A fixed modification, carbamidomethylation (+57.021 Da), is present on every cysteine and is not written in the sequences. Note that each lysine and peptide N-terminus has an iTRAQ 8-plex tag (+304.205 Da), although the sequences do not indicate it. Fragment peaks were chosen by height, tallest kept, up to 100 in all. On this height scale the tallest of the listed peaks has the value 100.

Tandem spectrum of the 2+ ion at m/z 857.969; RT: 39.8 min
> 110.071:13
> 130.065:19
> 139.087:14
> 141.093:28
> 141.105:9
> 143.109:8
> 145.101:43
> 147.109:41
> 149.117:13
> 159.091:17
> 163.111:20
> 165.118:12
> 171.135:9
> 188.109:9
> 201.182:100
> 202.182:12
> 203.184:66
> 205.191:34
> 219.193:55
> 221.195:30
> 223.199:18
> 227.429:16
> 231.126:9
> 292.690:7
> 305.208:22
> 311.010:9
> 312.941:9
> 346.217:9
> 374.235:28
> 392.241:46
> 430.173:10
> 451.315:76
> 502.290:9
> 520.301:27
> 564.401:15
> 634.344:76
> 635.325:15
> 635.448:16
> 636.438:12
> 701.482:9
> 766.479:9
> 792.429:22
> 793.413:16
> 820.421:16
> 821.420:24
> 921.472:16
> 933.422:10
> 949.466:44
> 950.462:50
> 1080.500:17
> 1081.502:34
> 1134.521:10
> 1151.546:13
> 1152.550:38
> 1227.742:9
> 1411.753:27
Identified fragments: y1+ (451.315), y2+ (564.401), y3+ (635.448), y4+ (766.479), b1+ (392.241), b2+ (520.301), b3+ (634.344), b4+ (820.421), b5+ (949.466), b6+ (1080.500), b7+ (1151.546), b2-H2O+ (502.290), b7-NH3+ (1134.521), a4+ (792.429), a5+ (921.472), NWE internal (430.173), immonium W (159.091), b5+ M+1 (950.462)
Top candidate: SQNWEMAIK (prob. 0.99)
Theoretical neutral mass: 1713.9333 Da; Bond coverage: 8 of 8; Protein's organism: Capra hircus; Observed mass: 1713.923 Da

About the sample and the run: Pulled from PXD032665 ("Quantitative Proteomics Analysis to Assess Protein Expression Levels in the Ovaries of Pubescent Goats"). The origin of the sample is Capra hircus. The sample: strain: Anhui white goat; material: ovary; itraq mix: prepubertal and pubertal ovaries. The peptides come from proteins digested with trypsin. The instrument was Q Exactive HF.